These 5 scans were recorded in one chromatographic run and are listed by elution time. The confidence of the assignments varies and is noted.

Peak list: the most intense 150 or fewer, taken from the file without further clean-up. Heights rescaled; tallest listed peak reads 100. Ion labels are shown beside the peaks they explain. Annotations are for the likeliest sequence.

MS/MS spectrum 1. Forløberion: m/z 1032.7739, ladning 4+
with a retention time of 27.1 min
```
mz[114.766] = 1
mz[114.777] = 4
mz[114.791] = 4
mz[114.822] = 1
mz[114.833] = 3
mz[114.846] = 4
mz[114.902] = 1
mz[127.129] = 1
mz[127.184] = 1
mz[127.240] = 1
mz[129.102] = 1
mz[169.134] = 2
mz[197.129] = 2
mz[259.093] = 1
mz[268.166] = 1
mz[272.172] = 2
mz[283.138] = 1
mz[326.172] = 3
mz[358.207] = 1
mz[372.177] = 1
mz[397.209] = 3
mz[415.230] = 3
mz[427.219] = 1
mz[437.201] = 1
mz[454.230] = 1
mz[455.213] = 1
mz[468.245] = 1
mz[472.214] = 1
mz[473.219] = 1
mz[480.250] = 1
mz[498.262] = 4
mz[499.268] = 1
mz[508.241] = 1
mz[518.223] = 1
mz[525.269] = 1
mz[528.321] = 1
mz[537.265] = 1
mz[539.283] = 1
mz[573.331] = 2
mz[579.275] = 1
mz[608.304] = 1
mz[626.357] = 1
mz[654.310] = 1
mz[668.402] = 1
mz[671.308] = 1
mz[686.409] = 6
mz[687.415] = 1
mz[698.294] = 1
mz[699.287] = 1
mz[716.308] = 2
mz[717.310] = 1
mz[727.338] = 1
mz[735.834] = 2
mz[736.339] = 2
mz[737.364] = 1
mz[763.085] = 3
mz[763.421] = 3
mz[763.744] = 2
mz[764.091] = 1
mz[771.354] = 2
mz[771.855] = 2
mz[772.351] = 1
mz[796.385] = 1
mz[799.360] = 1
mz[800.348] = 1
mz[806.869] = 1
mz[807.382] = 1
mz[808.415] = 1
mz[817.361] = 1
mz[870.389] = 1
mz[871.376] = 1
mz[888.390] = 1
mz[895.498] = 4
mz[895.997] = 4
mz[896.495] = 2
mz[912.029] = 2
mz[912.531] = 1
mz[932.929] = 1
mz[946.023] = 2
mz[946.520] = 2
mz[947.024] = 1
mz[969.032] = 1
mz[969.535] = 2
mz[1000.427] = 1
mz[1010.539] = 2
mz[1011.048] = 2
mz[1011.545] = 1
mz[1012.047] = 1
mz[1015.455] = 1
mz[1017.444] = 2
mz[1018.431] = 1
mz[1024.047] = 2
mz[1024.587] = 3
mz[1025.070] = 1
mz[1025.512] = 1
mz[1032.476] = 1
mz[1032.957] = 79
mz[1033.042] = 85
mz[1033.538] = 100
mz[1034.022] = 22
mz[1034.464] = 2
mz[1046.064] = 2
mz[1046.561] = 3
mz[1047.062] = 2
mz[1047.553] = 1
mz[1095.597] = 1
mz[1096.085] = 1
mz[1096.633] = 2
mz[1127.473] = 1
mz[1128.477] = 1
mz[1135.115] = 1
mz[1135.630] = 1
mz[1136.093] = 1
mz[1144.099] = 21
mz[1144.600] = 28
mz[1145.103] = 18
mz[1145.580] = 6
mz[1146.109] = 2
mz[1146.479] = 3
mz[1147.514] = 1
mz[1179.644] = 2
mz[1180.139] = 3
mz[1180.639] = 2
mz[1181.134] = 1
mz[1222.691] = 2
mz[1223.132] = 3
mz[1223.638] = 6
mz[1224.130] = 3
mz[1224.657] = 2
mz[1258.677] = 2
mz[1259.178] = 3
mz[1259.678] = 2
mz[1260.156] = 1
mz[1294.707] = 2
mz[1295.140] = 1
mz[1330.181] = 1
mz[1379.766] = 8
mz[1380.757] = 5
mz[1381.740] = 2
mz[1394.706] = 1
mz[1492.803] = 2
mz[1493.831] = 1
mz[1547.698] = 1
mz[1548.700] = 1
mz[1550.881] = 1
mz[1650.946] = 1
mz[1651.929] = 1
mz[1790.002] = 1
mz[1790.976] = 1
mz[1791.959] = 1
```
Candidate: no confident match
Part of the spectrum fits: IETTKIPADRIGELIGPGGK/2 at m/z 1033.09, with 358.207 y4 | 415.230 y5 | 686.409 b6 | 1379.766 y14 | 1650.946 b15

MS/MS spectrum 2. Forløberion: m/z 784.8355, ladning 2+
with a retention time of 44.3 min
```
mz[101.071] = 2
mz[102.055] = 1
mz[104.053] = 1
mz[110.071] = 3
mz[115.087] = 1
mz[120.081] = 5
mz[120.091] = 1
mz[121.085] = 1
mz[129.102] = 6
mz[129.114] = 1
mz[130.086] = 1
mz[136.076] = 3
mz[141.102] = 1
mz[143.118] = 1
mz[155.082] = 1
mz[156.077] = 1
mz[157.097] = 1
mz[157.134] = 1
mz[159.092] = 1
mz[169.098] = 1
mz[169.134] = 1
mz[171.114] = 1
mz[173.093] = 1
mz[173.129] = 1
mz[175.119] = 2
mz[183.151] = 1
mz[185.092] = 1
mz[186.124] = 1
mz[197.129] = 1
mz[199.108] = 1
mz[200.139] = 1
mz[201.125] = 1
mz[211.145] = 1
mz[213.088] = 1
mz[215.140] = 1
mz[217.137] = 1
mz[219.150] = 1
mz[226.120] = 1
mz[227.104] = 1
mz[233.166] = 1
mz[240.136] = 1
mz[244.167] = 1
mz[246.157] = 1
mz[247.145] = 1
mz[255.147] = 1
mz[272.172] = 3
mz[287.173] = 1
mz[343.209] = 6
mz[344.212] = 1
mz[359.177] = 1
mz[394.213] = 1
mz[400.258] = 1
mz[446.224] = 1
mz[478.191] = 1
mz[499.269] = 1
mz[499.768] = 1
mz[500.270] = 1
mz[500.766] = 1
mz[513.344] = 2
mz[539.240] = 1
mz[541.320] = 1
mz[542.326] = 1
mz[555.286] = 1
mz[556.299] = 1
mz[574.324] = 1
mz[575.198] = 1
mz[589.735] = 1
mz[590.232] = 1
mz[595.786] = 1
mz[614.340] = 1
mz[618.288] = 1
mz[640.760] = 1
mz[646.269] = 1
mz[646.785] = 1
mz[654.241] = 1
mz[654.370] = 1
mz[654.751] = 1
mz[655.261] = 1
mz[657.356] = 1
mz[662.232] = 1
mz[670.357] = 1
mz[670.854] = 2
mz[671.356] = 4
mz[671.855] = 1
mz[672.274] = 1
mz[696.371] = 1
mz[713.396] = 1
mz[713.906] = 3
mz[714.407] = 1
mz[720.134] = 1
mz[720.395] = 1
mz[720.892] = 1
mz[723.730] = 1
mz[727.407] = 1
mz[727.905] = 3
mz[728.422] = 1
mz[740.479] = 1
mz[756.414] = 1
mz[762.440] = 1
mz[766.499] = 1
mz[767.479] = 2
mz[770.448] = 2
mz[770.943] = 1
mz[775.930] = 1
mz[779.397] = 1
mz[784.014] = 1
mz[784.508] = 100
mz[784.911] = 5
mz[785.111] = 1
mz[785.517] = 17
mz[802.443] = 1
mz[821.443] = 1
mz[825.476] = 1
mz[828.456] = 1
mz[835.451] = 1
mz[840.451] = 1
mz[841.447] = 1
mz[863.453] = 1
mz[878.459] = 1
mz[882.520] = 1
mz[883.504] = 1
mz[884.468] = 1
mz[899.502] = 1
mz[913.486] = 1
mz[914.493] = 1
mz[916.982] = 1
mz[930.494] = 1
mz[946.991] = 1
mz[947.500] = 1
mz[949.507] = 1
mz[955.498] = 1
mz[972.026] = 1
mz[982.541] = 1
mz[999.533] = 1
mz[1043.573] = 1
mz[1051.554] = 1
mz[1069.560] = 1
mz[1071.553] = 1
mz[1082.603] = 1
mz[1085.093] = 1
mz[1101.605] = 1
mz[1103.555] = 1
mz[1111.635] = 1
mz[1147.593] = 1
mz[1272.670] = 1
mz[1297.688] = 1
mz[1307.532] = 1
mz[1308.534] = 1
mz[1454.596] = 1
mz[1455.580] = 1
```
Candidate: not identified

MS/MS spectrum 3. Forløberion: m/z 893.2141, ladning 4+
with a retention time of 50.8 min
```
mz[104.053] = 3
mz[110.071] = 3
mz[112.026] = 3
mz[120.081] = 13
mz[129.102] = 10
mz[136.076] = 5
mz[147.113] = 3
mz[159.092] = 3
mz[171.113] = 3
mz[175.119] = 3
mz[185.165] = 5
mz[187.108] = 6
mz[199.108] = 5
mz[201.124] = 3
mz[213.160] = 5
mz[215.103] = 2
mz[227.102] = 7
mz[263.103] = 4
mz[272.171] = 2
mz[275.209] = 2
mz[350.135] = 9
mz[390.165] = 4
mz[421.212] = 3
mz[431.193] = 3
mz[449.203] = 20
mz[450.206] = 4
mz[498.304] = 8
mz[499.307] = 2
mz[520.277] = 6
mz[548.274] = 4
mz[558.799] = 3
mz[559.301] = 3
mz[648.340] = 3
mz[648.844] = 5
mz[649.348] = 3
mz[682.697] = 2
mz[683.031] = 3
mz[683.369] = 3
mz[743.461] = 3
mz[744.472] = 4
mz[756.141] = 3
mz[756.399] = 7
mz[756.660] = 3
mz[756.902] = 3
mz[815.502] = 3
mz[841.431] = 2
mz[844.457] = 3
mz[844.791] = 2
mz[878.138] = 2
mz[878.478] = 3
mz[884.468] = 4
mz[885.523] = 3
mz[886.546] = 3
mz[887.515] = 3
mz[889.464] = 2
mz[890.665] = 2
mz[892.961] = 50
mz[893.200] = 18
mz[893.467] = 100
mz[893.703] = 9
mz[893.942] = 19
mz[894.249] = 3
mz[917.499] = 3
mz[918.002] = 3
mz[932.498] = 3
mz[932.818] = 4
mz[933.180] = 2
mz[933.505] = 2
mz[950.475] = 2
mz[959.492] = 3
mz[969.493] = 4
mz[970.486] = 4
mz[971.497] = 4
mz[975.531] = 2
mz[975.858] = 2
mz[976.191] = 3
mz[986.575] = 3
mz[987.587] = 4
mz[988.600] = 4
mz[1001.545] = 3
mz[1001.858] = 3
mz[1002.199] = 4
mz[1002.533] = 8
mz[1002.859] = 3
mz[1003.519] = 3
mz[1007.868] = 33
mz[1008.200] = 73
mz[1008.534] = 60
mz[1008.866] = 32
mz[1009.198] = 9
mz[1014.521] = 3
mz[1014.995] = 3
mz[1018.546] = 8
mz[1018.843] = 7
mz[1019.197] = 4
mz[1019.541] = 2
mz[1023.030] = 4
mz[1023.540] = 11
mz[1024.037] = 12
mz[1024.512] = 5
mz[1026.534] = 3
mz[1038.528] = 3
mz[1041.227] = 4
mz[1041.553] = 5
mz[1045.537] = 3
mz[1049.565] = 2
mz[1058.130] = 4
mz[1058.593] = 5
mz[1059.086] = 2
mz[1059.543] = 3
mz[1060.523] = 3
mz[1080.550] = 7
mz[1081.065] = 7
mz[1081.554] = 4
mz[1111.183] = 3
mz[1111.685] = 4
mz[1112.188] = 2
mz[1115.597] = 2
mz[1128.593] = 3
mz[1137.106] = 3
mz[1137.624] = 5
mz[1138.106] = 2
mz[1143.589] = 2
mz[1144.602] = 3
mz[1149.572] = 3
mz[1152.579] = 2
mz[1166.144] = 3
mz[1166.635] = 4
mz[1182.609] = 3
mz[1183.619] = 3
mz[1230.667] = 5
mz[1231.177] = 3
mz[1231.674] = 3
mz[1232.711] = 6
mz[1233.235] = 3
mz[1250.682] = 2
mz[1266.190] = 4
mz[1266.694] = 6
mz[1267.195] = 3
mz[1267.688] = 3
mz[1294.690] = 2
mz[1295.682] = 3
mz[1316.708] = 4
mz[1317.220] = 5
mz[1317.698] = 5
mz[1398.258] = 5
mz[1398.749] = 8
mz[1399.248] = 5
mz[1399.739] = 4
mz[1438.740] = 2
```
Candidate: no reliable match

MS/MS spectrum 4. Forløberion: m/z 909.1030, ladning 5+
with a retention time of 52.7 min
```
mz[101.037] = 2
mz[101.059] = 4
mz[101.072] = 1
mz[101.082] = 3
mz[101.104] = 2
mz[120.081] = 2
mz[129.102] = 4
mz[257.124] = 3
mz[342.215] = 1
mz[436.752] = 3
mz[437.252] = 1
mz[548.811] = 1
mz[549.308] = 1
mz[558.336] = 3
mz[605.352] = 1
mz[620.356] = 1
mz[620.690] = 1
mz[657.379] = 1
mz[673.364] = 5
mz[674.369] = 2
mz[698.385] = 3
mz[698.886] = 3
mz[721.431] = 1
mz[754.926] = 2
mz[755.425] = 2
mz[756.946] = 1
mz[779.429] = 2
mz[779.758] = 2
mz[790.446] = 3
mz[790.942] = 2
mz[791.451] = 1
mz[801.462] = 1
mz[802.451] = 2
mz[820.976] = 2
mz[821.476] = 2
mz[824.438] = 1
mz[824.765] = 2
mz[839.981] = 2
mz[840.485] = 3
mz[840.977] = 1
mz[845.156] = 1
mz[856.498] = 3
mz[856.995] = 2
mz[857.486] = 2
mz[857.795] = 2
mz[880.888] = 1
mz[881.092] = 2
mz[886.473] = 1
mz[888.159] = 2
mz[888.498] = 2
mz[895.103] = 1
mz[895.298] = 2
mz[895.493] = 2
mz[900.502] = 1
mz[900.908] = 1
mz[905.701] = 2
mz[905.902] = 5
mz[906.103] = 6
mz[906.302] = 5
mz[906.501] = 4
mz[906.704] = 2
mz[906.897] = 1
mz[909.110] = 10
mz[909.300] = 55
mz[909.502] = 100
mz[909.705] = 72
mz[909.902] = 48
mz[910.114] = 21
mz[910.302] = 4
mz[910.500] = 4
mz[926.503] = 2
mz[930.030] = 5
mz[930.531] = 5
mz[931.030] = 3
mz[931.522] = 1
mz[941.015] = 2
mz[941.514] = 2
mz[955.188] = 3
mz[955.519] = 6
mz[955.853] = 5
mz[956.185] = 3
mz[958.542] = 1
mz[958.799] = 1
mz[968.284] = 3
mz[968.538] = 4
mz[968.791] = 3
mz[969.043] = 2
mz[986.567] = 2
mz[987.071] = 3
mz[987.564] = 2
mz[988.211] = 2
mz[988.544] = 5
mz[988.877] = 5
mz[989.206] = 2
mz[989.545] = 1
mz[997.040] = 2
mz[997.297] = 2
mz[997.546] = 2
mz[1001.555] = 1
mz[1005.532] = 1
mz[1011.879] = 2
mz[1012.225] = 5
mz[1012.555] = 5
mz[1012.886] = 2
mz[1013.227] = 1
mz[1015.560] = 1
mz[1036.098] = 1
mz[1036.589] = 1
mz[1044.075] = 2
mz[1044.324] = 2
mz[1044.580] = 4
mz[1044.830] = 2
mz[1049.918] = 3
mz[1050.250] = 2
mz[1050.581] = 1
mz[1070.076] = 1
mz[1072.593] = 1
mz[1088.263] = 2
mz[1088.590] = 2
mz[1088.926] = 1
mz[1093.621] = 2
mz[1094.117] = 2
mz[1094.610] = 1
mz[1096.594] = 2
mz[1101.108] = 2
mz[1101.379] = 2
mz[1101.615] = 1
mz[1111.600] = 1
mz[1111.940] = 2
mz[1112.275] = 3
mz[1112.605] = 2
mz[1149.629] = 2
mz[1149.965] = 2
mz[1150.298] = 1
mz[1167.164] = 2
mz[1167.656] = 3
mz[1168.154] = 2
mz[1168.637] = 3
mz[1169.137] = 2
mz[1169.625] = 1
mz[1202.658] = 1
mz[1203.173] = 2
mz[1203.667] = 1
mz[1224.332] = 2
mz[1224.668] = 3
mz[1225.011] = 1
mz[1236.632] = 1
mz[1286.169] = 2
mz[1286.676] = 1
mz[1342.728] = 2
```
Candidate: no confident match

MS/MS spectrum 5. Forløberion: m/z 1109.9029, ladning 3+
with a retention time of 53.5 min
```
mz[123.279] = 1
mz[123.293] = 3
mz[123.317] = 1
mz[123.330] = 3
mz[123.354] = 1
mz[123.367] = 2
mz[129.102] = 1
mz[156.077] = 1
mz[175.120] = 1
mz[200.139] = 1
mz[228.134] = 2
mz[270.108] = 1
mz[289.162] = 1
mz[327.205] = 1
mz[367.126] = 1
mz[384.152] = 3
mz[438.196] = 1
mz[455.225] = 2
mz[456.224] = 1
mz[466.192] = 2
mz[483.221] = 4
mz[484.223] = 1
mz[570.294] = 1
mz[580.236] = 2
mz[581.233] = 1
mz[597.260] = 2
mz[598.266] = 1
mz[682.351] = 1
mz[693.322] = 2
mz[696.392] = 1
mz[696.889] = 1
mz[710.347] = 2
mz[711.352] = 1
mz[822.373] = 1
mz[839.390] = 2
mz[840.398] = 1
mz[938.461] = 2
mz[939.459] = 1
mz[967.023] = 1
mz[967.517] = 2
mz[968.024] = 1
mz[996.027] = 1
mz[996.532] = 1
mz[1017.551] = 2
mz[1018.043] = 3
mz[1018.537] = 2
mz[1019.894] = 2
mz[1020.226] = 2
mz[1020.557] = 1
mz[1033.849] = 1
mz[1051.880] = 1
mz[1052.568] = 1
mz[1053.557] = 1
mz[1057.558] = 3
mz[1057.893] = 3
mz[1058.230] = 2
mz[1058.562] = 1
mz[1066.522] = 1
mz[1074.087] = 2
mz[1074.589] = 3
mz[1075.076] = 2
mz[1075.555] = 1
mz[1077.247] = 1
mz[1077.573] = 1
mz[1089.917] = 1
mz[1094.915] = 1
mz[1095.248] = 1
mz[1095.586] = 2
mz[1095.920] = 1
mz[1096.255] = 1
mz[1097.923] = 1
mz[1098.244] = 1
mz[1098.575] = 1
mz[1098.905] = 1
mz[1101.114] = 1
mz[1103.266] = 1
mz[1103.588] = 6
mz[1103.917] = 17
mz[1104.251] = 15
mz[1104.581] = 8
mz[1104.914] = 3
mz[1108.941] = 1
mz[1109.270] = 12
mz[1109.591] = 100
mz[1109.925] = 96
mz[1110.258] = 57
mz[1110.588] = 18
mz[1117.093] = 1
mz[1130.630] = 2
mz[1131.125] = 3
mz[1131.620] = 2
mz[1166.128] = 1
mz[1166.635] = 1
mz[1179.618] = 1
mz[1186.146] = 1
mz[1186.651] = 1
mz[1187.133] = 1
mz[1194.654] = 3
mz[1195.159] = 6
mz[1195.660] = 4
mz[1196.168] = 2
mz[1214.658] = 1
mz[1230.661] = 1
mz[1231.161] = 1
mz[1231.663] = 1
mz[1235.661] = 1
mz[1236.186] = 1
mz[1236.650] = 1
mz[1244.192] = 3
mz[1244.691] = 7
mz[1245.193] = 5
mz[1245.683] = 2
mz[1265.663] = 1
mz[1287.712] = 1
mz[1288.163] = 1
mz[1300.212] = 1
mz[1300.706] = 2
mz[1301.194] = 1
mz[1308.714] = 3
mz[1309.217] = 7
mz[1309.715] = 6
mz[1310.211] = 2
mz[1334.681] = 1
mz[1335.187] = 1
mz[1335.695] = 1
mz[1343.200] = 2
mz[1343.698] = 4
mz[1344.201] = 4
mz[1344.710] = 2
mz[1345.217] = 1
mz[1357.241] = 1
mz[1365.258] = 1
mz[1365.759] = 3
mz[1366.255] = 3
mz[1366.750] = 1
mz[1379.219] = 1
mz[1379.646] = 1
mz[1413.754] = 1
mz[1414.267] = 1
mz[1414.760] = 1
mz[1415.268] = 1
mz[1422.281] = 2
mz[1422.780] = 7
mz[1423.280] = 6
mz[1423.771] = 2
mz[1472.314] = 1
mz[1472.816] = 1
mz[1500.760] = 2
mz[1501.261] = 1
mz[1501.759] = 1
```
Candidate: no peptide assigned

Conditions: The sample under study is from Akkermansia muciniphila ATCC BAA-835. Experimental condition: strain: MucT (ATCC BAA-835); material: cells; medium: basal medium; treatment: vehicle control; time: 21 h. Peptides were produced with trypsin as the protease. Instrument: Orbitrap Exploris 480, HCD.